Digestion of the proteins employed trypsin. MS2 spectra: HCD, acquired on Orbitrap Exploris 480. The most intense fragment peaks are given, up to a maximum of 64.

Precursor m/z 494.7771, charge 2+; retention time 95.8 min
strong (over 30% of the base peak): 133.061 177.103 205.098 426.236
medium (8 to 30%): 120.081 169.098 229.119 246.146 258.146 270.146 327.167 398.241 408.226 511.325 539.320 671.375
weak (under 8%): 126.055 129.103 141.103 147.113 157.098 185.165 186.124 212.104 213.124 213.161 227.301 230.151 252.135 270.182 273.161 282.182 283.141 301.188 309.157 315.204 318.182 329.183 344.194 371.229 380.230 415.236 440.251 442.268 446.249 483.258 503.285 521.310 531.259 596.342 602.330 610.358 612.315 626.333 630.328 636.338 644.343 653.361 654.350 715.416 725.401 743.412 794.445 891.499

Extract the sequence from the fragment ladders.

The precursor's neutral mass is 987.540 Da, given m/z 494.7771 and charge 2+.

y series read C-terminus first; origin at water plus a proton (19.018):
y1 133.061: +114.043 = N
y2 246.146: +113.085 = L/I
y(n) 503.285: +257.139 = a gap that could be E + K, or R + T
y(n) 671.375: +168.090 = a gap that could be A + P
Last y ion to whole peptide (MH+): 317.17 = a gap, not read here

From the N-terminus, the b series, with one proton (1.007) as its origin:
b2 205.098: +204.091 = a gap that could be F + G
b3 318.182: +113.084 = L/I
b4 415.236: +97.054 = P
b(n) 644.343: +229.107 = a gap that could be Q + T
b(n) 743.412: +99.069 = V
From the end of the b ladder to the whole peptide (MH+, less water): 227.12 = a gap that could be A + R, or L/I + N, or Q + V

Given the precursor mass, the b ion at 415.236 and the y ion at 503.285 break bonds that are 71.03 apart: A
Given the precursor mass, the b ion at 644.343 and the y ion at 503.285 break bonds that are 158.07 apart: a gap that could be A + S, or G + T

Result: <204.091>LPA<158.07>VLN, incomplete where a mass is shown. Any L could be I.

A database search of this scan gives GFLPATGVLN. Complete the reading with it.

GF accounts for the 204.091 gap (calc. 204.090).
TG accounts for the 158.07 gap (calc. 158.069).
The whole peptide comes to 987.539 Da, against 987.540 measured.

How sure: 99%
Interpreted peaks:
120.081,F immonium
129.103,internal-GV-CO
133.061,y1
141.103,internal-PA-CO
157.098,internal-GV
169.098,internal-PA
177.103,a2
185.165,internal-VL-CO
205.098,b2
213.161,internal-VL
229.119,y2-NH3
246.146,y2
252.135,internal-PAT-H2O
258.146,internal-TGV
270.146,internal-PAT
270.182,internal-GVL
282.182,internal-LPA
318.182,b3
327.167,internal-PATG
329.183,internal-ATGV
371.229,internal-TGVL
415.236,b4
426.236,internal-PATGV
503.285,y5
539.320,internal-PATGVL
626.333,b7-H2O
644.343,b7
653.361,y7-H2O
654.350,y7-NH3
671.375,y7
715.416,a8
725.401,b8-H2O
743.412,b8